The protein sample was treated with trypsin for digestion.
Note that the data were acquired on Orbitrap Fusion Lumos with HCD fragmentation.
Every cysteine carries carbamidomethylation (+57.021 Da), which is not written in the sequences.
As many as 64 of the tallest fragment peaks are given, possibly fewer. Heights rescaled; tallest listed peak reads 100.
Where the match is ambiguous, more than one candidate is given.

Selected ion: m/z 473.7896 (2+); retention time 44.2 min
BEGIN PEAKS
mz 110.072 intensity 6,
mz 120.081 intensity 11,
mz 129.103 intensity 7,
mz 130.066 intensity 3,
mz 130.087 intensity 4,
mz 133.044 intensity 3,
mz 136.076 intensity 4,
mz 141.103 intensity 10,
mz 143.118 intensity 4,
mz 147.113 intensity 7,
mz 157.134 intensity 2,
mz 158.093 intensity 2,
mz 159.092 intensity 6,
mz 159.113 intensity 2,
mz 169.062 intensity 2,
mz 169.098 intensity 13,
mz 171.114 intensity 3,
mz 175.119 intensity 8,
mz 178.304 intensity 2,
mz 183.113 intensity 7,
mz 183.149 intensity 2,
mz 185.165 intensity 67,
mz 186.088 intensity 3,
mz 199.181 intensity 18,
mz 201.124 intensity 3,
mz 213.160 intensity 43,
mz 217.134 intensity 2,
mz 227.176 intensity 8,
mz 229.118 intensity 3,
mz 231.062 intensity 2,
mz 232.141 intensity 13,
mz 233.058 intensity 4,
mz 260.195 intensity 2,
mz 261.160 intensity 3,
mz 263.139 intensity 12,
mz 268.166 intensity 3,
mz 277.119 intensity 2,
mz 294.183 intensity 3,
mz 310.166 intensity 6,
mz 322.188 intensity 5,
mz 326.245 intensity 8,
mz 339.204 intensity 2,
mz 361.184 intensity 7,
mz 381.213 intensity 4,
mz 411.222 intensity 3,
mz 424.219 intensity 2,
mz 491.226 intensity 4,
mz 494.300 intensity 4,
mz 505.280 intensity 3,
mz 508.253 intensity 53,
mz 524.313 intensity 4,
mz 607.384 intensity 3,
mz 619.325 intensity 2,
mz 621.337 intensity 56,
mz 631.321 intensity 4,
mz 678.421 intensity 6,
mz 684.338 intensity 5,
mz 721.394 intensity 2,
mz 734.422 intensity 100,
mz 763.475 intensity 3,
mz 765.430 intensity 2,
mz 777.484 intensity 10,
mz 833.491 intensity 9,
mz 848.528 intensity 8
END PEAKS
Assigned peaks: 175.119 is y1 +R, 232.141 is y2 +G, 361.184 is y3 +E, 508.253 is y4 +F, 621.337 is y5 +I, 734.422 is y6 +I, 833.491 is y7 +V, 213.160 is b2 +LV, 326.245 is b3 +I, 158.093 is y1-NH3, 491.226 is y4-NH3, 185.165 is a2, 199.181 is int(II-CO), 227.176 is int(II), 261.160 is int(IF), 277.119 is int(FE), 120.081 is F immonium
Candidate: LVIIFEGR (50%); or LVLLFEGR (50%)
Leucine and isoleucine cannot be told apart here.